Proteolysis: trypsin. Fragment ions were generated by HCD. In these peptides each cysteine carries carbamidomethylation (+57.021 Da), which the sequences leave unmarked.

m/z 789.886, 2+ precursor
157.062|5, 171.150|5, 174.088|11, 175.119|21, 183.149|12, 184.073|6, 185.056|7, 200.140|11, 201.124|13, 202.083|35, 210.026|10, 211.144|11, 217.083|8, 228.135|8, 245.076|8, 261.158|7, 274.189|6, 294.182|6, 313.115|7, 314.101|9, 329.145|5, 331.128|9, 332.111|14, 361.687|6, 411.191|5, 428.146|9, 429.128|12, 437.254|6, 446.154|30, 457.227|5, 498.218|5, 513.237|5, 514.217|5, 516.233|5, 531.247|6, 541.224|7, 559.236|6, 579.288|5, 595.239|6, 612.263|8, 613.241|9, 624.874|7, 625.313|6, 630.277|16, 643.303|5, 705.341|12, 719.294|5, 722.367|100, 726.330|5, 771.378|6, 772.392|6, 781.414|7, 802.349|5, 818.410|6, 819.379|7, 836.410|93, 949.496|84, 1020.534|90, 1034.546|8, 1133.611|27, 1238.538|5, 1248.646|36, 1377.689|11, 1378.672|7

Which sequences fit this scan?
NSEDLAINPGMYVR
Chance of being right: 0.99

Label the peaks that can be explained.
174.09 a2 | 175.12 y1 | 184.07 b2-H2O | 185.06 b2-NH3 | 200.14 internal IN-CO | 202.08 b2 | 217.08 internal SE | 228.14 internal IN | 245.08 internal ED | 274.19 y2 | 313.12 b3-H2O | 314.10 b3-NH3 | 331.13 b3 | 332.11 internal SED | 428.15 b4-H2O | 429.13 b4-NH3 | 437.25 y3 | 446.15 b4 | 531.25 a5 | 541.22 b5-H2O | 559.24 b5 | 612.26 b6-H2O | 613.24 b6-NH3 | 625.31 y5 | 630.28 b6 | 705.34 y6-NH3 | 722.37 y6 | 726.33 b7-NH3 | 819.38 y7-NH3 | 836.41 y7 | 949.50 y8 | 1020.53 y9 | 1133.61 y10 | 1248.65 y11 | 1377.69 y12

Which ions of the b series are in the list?
b2, b3, b4, b5 and b6.

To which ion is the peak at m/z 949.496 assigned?
m/z 949.496 is assigned as y8, that is, the last 8 residues (INPGMYVR), charge 1+.

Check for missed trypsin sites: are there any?
Count: 0.

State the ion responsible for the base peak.
The peak at m/z 722.367 comes from y6, that is, the last 6 residues (PGMYVR), charge 1+.